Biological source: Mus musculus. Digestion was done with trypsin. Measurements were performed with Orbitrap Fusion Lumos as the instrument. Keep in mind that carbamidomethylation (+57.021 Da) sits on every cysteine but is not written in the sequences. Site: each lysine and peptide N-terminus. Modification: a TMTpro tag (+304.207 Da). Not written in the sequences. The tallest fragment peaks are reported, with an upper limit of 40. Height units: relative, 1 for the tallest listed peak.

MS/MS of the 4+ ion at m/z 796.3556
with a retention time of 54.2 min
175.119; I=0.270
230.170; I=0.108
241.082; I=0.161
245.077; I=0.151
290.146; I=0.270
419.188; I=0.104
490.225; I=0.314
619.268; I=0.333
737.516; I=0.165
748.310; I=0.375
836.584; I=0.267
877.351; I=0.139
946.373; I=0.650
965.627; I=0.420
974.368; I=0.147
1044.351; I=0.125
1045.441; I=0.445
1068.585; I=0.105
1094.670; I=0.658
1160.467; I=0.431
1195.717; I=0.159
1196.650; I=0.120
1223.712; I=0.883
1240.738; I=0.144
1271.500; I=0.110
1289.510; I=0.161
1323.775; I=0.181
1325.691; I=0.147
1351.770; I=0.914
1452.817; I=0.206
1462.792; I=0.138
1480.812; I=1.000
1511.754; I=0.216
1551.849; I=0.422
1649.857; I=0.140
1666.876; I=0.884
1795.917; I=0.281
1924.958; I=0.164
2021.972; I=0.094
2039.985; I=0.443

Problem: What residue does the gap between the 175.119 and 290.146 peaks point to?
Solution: Subtraction gives 115.027, which matches the residue mass of aspartate (D) (115.027).

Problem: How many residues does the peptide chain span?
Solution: Its length is 21 residues.

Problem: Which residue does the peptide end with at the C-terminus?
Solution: It is arginine (R).

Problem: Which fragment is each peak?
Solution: 175.119 is y1+; 245.077 is int. DE; 290.146 is y2+; 419.188 is y3+; 490.225 is y4+; 619.268 is y5+; 737.516 is b1+; 748.310 is y6+; 836.584 is b2+; 877.351 is y7+; 946.373 is y8-H3PO4+; 965.627 is b3+; 1044.351 is y8+; 1045.441 is y9-H3PO4+; 1094.670 is b4+; 1160.467 is y10-H3PO4+; 1195.717 is a5+; 1223.712 is b5+; 1289.510 is y11-H3PO4+; 1323.775 is a6+; 1351.770 is b6+; 1452.817 is a7+; 1462.792 is b7-H2O+; 1480.812 is b7+; 1551.849 is b8+; 1649.857 is b9-NH3+; 1666.876 is b9+; 1795.917 is b10+; 1924.958 is b11+; 2021.972 is b12-H2O+; 2039.985 is b12+

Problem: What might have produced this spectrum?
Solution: KVEEEQEADEEDVS[Phospho]EEEAEDR, probability 99%

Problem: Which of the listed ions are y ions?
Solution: y1, y2, y3, y4, y5, y6, y7 and y8.